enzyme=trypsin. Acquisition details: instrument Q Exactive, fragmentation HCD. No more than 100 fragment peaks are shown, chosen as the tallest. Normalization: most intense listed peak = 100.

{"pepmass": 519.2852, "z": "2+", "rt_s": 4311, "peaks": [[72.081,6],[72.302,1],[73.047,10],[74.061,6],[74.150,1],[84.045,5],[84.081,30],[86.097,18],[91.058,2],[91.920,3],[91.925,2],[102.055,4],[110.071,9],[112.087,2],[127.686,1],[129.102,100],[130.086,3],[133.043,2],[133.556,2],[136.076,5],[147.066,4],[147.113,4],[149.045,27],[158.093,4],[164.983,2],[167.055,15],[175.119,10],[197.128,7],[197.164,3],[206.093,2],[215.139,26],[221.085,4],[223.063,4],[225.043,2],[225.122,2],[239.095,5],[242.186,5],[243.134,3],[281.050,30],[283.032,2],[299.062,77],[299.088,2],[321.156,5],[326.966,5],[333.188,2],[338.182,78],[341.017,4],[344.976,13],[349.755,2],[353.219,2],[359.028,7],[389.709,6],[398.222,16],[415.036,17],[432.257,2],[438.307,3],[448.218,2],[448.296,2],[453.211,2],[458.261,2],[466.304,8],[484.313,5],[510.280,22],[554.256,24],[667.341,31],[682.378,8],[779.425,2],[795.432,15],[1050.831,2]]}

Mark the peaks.
74.061 is imm T | 84.045 is imm E-H2O | 84.081 is imm K-NH3 | 86.097 is imm L/I | 102.055 is a1 | 112.087 is imm R-NH3 | 136.076 is imm Y | 158.093 is y1-NH3 | 175.119 is y1 | 215.139 is a2 | 225.122 is b2-H2O | 243.134 is b2 | 321.156 is y2-NH3 | 338.182 is y2 | 353.219 is b3-H2O | 389.709 is y6-NH3²⁺ | 398.222 is y6²⁺ | 453.211 is y3 | 458.261 is int KLTD | 466.304 is b4-H2O | 484.313 is b4 | 510.280 is prec-H2O²⁺ | 554.256 is y4 | 667.341 is y5 | 682.378 is b6-H2O | 795.432 is y6

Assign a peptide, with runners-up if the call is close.
ELKLTDYR (confident, 99%)

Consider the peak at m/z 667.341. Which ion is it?
Peak at m/z 667.341, assigned y5: the last 5 residues (LTDYR), charge 1+.

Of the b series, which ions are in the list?
b2 and b4.